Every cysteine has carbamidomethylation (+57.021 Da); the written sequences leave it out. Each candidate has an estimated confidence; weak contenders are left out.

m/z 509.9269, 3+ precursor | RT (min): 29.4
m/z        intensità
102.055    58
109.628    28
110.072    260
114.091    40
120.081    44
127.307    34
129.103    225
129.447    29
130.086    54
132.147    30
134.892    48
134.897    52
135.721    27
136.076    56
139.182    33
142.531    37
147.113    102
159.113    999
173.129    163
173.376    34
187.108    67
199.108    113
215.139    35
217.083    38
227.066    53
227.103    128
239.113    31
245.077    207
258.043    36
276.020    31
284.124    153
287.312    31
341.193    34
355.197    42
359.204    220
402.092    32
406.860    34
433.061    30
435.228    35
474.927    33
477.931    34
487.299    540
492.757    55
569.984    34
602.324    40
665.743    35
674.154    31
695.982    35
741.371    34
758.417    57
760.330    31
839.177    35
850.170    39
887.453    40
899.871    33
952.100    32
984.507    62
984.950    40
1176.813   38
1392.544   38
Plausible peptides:
#1 SVEDLPEGVDPSRK - 0.99
PTMs: none; Error: +0.8 ppm; Matched intensity: 61%; From protein: Villin-1 (Vil1, Q62468); Protein positions: 776-789
Assigned peaks: 159.113 a2 | 487.299 y4 | 129.103 y1-H2O | 245.077 ED internal | 284.124 PEG internal | 227.103 PE internal | 199.108 PE-CO internal | 147.113 y1 | 187.108 b2 | 984.507 y9 | 102.055 Imm-E | 758.417 y7 | 492.757 y9^2 | 130.086 y1-NH3 | 227.066 ED-H2O internal | 602.324 y5 | 887.453 y8 | 217.083 ED-CO internal | 435.228 y8-H2O^2 | 341.193 PSR internal

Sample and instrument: Sample organism: Mus musculus. Sample details: treatment: germ-free. For digestion, trypsin was used. Spectra were acquired by HCD fragmentation.